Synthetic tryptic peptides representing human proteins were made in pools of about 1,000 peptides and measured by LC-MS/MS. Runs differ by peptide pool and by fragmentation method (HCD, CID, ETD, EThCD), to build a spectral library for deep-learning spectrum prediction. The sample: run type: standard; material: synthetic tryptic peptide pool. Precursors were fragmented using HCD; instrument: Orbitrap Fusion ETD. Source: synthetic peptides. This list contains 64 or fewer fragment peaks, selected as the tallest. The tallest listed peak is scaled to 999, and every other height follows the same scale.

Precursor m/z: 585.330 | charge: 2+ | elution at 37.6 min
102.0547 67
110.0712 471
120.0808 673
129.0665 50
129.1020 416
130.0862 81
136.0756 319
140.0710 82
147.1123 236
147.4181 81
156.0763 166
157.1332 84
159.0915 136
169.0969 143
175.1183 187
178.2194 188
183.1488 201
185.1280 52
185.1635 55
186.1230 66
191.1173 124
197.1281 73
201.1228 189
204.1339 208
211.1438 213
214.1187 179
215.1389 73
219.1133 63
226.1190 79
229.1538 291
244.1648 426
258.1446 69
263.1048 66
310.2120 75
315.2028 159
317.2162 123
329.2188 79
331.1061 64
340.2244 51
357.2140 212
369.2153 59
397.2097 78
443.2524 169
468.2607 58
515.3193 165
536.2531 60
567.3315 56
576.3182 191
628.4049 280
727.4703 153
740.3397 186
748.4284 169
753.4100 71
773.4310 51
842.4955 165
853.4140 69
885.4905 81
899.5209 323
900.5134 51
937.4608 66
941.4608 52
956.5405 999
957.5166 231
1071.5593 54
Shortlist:
- GGVGGDVLSLAPK	0.99
Modifications: none; Molecular formula: C51H88N14O17; Monoisotopic mass: 1168.6452 Da; Observed mass: 1168.645 Da
What each peak is: y1-H2O (129.1020), y1-NH3 (130.0862), y1 (147.1123), a3 (186.1230), b3 (214.1187), y2 (244.1648), y3 (315.2028), internal SLAP (369.2153), y5 (515.3193), p-H2O^2 (576.3182), y6 (628.4049), y7 (727.4703), y8 (842.4955), y9 (899.5209), y9 M+1 (900.5134), y10 (956.5405)